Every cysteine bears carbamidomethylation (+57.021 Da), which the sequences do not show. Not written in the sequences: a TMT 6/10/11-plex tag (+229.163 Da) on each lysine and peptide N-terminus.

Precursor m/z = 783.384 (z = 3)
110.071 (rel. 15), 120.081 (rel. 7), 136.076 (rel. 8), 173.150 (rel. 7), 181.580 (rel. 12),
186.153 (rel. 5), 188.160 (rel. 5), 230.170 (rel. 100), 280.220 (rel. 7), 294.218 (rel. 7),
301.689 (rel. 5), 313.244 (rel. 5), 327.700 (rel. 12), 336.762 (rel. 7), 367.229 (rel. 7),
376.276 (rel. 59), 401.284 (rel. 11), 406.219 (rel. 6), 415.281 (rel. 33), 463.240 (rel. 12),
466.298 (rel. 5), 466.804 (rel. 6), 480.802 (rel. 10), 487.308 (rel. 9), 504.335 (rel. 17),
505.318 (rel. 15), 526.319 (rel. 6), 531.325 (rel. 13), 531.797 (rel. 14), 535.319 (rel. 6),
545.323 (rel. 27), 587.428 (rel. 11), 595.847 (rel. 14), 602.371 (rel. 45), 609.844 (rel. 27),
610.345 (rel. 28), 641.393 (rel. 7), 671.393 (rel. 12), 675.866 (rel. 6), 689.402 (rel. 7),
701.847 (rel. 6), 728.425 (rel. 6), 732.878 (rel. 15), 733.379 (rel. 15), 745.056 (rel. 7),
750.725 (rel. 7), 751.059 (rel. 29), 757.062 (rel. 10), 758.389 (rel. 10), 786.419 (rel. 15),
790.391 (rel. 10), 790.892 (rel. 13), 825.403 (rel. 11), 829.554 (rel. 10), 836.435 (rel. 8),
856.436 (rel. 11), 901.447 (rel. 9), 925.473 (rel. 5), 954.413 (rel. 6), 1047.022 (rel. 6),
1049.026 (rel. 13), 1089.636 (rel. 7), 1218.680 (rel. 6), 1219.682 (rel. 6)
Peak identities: tag ion = 230.170; y1 = 376.276; y3 = 602.371; b3^2 = 415.281; b6^2 iso1 = 610.345; b5^2 = 545.323; b6^2 = 609.844; y5-H3PO4 = 786.419; b8^2 iso1 = 733.379; b8^2 = 732.878; y2 = 505.318; b9^2 iso1 = 790.892; y4-H3PO4 = 671.393; b1 = 587.428; b9^2 = 790.391; b4^2 = 480.802; b3 = 829.554; y6-H3PO4 = 901.447; y2-H2O = 487.308; b1^2 = 294.218; precursor-H3PO4^3 = 750.725; b5 = 1089.636; b6 iso1 = 1219.682; b6 = 1218.680; y3^2 = 301.689
Likeliest peptide: KLEMEEMDDS[Phospho]PEK
ID confidence: secure
Lower-ranked matches: none
Modifications: phosphorylation on S10
Share of listed intensity explained: 59%
From protein: RNA-binding protein, putative (PF3D7_1454000, Q8IKT8)
Location: 241-253
Residues the ladder does not order: L2-E3, M7-D8

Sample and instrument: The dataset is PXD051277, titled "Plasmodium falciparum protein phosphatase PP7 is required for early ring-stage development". Source species: Plasmodium falciparum 3D7. Conditions of this sample: strain: 3D7 DiCre PP7-HA:loxP; material: schizonts (saponin-lysed parasite pellet); medium: RPMI 1640 with Albumax II in human erythrocytes; extract: SMOAC phosphopeptide enrichment, basic reversed-phase fractionation; tmt channels: vehicle (DMSO) vs rapamycin-induced PP7 disruption, 5 each; fraction: fraction 4. The sample was digested using trypsin. Peptides were fragmented with HCD and the spectra were recorded on Orbitrap Eclipse.